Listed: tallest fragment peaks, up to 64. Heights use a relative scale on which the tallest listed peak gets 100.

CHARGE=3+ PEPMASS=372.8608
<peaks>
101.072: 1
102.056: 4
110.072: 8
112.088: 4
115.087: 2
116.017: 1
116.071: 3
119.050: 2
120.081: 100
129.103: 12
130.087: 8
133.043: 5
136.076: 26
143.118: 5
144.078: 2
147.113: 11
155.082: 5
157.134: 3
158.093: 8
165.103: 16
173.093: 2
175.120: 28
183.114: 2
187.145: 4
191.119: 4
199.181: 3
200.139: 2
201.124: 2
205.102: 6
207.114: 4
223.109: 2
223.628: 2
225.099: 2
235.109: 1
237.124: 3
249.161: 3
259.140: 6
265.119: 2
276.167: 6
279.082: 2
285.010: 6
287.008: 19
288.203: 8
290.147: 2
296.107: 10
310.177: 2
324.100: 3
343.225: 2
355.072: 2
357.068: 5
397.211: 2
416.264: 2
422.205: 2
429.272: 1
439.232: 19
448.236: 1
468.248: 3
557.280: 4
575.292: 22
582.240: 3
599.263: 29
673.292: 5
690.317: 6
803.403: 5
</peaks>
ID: EALIDERDR
Est. probability: 99%
Modified residues: none
Molecular formula: C45H77N15O18
Monoisotopic mass: 1115.5571 Da
Error: +3.1 ppm
Explained intensity: 19%
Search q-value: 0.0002
Peak identities:
| m/z | ion |
|---|---|
| 175.120 | y1+ |
| 290.147 | y2+ |
| 223.628 | y3++ |
| 575.292 | y4+ |
| 690.317 | y5+ |
| 803.403 | y6+ |
| 158.093 | y1-NH3+ |
| 557.280 | y4-H2O+ |
| 673.292 | y5-NH3+ |
| 102.056 | a1+ |
| 173.093 | a2+ |
| 112.088 | imm. R-NH3 |

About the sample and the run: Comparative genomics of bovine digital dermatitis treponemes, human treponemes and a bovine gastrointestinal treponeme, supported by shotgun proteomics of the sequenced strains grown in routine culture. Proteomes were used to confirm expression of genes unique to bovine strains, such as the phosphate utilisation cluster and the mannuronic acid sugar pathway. Experimental condition: material: cell pellet. The peptides result from digestion with trypsin. MS/MS acquired on Q Exactive.